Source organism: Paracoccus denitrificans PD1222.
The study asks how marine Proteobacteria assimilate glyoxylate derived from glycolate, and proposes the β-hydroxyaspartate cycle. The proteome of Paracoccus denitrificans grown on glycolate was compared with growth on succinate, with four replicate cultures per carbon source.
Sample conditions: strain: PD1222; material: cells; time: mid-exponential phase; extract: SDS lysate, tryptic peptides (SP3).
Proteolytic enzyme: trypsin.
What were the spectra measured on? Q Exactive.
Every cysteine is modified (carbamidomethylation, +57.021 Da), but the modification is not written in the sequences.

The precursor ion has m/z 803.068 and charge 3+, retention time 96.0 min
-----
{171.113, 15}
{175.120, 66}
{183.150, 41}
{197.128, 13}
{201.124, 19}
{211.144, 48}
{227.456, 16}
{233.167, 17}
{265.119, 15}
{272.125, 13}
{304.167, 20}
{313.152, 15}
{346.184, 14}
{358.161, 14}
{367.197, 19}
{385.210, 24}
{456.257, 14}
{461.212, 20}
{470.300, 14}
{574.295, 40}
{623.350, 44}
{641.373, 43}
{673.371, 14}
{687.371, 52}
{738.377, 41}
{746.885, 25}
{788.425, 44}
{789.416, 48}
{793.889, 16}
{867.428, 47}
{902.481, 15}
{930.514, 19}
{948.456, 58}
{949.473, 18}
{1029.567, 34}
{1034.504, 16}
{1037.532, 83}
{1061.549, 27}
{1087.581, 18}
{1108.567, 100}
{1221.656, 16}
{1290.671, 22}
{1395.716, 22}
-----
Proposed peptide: IPANWDHVTPSQLCTLLDNGR [99%]
PTMs: only the fixed ones
Calculated mass: 2406.1750 Da
Cleavages seen: 10 of 20
Taxon: Paracoccus denitrificans
Observed mass: 2406.182 Da
Stretches of unproven order: I1-P2, A3-T9, P10-Q12, N19-G20
Fragment matches: 175.12 (y1), 183.15 (a2), 211.14 (b2), 313.15 (int PSQ), 346.18 (y3), 385.21 (int VTPS), 461.21 (y4), 574.30 (y5), 687.37 (y6), 788.43 (y7), 948.46 (y8), 1034.50 (b9), 1061.55 (y9)